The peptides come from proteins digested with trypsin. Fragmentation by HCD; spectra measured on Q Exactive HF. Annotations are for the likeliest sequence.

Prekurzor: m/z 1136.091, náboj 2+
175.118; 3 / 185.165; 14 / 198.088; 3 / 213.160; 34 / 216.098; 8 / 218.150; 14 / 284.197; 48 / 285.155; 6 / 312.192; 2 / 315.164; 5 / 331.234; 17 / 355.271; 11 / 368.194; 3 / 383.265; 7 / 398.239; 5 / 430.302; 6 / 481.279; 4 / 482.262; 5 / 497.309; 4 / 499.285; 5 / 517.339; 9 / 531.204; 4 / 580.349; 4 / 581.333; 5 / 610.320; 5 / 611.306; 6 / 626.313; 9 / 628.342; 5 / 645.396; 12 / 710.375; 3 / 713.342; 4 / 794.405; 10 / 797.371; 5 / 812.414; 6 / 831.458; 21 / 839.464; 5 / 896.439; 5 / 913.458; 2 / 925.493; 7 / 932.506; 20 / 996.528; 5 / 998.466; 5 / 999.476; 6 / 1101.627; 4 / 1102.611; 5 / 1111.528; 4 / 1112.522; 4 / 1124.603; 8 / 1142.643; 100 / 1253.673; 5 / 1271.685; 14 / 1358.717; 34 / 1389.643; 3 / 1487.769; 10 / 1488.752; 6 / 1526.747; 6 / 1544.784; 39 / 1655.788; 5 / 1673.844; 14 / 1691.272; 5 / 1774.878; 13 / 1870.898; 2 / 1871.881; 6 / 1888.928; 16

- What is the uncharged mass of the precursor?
  Mass (neutral) 2270.167 Da, computed as (m/z − 1.00728) × 2.

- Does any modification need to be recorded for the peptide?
  No.

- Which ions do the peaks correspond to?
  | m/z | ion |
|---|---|
| 185.165 | a2 |
| 198.088 | internal NT-H2O |
| 213.160 | b2 |
| 216.098 | internal NT |
| 218.150 | y2 |
| 284.197 | b3 |
| 285.155 | internal AVN |
| 312.192 | internal PLT |
| 315.164 | internal VNT |
| 331.234 | y3 |
| 355.271 | a4 |
| 383.265 | b4 |
| 398.239 | internal LAVN |
| 430.302 | y4 |
| 497.309 | b5 |
| 517.339 | y5 |
| 580.349 | b6-H2O |
| 581.333 | b6-NH3 |
| 626.313 | internal PLTGEQ |
| 645.396 | y6 |
| 710.375 | b7-NH3 |
| 831.458 | y8 |
| 896.439 | b9-NH3 |
| 913.458 | b9 |
| 932.506 | y9 |
| 1111.528 | b11-H2O |
| 1112.522 | b11-NH3 |
| 1142.643 | y11 |
| 1253.673 | y12-H2O |
| 1271.685 | y12 |
| 1358.717 | y13 |
| 1487.769 | y14 |
| 1544.784 | y15 |
| 1673.844 | y16 |
| 1774.878 | y17 |
| 1870.898 | y18-H2O |
| 1871.881 | y18-NH3 |
| 1888.928 | y18 |

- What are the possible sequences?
  1. VLAVNTEGESEPLTGEQSVIAK 0.99

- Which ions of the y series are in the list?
  y2, y3, y4, y5, y6, y8, y9, y11, y12, y13, y14, y15, y16, y17 and y18.

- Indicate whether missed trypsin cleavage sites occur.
  Zero missed sites.

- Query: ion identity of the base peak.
  The peak at m/z 1142.643 is y11: the last 11 residues (PLTGEQSVIAK), charge 1+.

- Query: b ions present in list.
  b2, b3, b4, b5 and b9.